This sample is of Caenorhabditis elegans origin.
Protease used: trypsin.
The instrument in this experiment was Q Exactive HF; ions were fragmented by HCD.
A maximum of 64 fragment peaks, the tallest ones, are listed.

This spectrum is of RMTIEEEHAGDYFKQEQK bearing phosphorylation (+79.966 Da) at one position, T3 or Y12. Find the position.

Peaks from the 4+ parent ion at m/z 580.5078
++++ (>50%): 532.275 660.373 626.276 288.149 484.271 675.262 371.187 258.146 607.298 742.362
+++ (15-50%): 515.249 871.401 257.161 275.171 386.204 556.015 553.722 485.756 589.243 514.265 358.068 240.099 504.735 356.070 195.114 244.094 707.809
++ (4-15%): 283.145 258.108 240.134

Checked against b8^2 at 553.722, y10^2 at 607.298 and b11^2 at 675.262: T3 fits, no fit for Y12. The peptide is RMT[Phospho]IEEEHAGDYFKQEQK; the site is T3.

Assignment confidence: secure
Matched peaks: internal-QE-H2O (240.099) | internal-AGD (244.094) | y2-H2O (257.161) | internal-QE (258.108) | y2-NH3 (258.146) | y2 (275.171) | b2 (288.149) | b3-H3PO4 (371.187) | y3-H2O (386.204) | b4-H3PO4 (484.271) | y7^2 (485.756) | b8-H3PO4^2 (504.735) | y4-H2O (514.265) | y4-NH3 (515.249) | y4 (532.275) | b8^2 (553.722) | p-H3PO4^4 (556.015) | b9^2 (589.243) | y10^2 (607.298) | b11-H3PO4^2 (626.276) | y5 (660.373) | b11^2 (675.262) | b12-H3PO4^2 (707.809) | b6-H3PO4 (742.362) | b7-H3PO4 (871.401)